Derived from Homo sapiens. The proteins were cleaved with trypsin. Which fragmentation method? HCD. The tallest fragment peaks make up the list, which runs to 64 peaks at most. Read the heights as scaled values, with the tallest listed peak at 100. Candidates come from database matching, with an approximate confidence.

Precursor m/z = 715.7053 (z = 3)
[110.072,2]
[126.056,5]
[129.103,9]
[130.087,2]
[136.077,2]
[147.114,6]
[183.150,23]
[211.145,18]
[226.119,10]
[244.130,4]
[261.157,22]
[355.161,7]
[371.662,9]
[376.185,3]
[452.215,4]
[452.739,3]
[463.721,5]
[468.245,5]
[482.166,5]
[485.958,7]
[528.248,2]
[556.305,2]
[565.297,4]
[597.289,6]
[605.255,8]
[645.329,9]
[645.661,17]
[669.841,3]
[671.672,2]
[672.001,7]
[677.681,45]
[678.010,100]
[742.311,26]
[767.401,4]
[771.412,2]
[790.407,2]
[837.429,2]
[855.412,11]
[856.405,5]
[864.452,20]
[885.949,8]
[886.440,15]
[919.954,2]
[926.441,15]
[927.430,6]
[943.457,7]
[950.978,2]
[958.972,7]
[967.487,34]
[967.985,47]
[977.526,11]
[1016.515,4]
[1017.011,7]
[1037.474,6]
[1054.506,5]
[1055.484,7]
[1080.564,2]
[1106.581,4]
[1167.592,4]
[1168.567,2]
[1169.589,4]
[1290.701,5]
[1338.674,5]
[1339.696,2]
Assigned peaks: y1 = 147.114 | y2 = 261.157 | y3 = 376.185 | y5 = 605.255 | y6 = 742.311 | y6^2 = 371.662 | y7 = 855.412 | y8 = 926.441 | y8^2 = 463.721 | y9 = 1055.484 | y9^2 = 528.248 | y10 = 1168.567 | y12 = 1338.674 | y12^2 = 669.841 | y17^2 = 967.985 | y17^3 = 645.661 | y18^2 = 1016.515 | y18^3 = 678.010 | b2 = 211.145 | b5 = 565.297 | b8 = 864.452 | b9 = 977.526 | b12 = 1290.701 | y1-H2O = 129.103 | y1-NH3 = 130.087 | y2-NH3 = 244.130 | y9-H2O = 1037.474 | y17-H2O^2 = 958.972 | b7-NH3 = 790.407 | a2 = 183.150 | int. PQ = 226.119 | int. PQE = 355.161 | int. PPQE = 452.215 | int. PQEL = 468.245 | int. HNDD = 482.166 | int. PQELE = 597.289 | imm H = 110.072 | y18^2 isotope = 1017.011
Hits:
- IPPQELEGLIQ[+0.9840]AIHNDDNK - firm, 99%
Modified residues: deamidation on Q11; Monoisotopic mass: 2144.0750 Da; Precursor mass error: +8.9 ppm; Backbone bonds with an ion: 14 of 18; Precursor neutral mass: 2144.094 Da; Order taken from the database: P3-E5, L6-E7, N15-D16